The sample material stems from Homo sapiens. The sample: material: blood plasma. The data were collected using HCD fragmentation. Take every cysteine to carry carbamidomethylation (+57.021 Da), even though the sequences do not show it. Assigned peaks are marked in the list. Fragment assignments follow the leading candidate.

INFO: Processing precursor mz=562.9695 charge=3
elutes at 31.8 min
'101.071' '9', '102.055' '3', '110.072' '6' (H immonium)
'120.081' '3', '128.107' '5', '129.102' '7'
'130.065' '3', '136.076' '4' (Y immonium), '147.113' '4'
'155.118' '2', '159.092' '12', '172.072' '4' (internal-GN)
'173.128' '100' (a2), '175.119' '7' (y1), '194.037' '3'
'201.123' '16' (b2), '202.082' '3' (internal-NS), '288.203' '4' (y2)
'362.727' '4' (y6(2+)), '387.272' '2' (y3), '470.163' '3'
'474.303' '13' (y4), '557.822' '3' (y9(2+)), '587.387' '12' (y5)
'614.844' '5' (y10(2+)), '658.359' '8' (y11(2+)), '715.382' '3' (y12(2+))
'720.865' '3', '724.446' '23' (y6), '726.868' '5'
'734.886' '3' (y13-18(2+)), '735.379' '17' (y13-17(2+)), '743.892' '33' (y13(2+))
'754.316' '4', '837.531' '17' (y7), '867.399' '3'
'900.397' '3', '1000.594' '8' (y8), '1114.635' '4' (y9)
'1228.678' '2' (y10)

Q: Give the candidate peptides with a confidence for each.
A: TVGNSNNYLHLSVLR
Chance of being right: 0.99

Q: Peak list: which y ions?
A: y1, y2, y3, y4, y5, y6, y7, y8, y9, y10, y11, y12 and y13.

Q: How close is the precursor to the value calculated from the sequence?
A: The m/z should be 562.9689 in theory, so the error is +1.0 ppm.